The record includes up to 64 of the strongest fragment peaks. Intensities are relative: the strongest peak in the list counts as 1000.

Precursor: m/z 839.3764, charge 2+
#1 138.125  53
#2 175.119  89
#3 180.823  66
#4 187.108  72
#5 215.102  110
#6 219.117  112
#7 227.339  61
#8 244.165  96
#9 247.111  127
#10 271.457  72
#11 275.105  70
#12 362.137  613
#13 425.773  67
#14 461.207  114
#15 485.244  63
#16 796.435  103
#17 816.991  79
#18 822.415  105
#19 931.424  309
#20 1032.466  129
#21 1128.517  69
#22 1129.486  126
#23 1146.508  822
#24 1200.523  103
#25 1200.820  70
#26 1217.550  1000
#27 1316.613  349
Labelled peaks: y(1)+ +R at 175.119, y(3)+ +FY at 485.244, y(7)+ at 931.424, y(8)+ +T at 1032.466, y(9)+ +N at 1146.508, y(10)+ +A at 1217.550, y(11)+ +V at 1316.613, b(2)+ +DV at 215.102, b(3)+ +M(ox) at 362.137, b(4)+ +V at 461.207, y(9)-H2O+ at 1128.517, y(9)-NH3+ at 1129.486, y(10)-NH3+ at 1200.523, a(2)+ at 187.108, int. VM(ox)-CO at 219.117, int. VM(ox) at 247.111
Leading candidate: DVM(ox)VANTTESEFYR
Estimated confidence: 99%
Other contenders: none in contention
Formula: C71H108N18O27S | Theoretical neutral mass: 1676.7352 Da | Precursor mass error: +1.8 ppm | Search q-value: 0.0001 | Organism: Trichoplusia ni | Measured neutral mass: 1676.738 Da

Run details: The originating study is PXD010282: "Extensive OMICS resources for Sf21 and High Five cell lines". Species listed for the study: Spodoptera frugiperda and Trichoplusia ni. Proteins were proteolysed with trypsin. The peak lists were processed by MaxQuant, which moves fragments of known charge to their 1+ m/z.